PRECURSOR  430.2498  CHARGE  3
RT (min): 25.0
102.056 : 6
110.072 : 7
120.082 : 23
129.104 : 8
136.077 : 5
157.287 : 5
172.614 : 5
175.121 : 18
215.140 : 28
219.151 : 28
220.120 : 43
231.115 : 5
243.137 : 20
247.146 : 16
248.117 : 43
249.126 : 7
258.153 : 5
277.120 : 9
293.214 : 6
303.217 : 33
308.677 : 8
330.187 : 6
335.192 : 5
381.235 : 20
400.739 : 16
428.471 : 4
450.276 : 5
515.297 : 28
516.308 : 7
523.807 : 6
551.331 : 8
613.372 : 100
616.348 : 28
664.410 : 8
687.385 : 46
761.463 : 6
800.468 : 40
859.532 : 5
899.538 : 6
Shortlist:
* LEFVLATPDKR - 99%
Modified residues: none | Calculated mass: 1287.7187 Da | Intensity explained: 57% | Cleavages seen: 8 of 10 | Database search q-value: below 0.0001 | Protein: Protein translocase subunit SecD (secD, A0A4P6HNP5) | Precursor neutral mass: 1287.728 Da | Stretches of unproven order: L1-E2, P8-D9
Labelled peaks: 687.39 [y6], 800.47 [y7], 303.22 [y2], 219.15 [int. FV-CO], 515.30 [y4], 616.35 [y5], 215.14 [a2], 120.08 [immonium F], 243.14 [b2], 175.12 [y1], 400.74 [y7++], 247.15 [int. FV], 277.12 [int. EF], 308.68 [y5++], 249.13 [int. EF-CO], 102.06 [immonium E], 523.81 [y9++], 899.54 [y8], 258.15 [y4++], 335.19 [y6-H2O++], 450.28 [y8++]

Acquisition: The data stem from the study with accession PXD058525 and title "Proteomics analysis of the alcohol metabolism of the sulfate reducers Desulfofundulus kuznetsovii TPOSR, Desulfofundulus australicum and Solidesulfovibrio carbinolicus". Sample conditions: material: cells; genotype: wild type; treatment: electron donor: ethanol; dose: 20 mM; medium: sulfate basal medium with cobalt and vitamin B12; time: mid-exponential phase. Digested with trypsin. Fragment spectra were generated by HCD and measured on Orbitrap Exploris 480.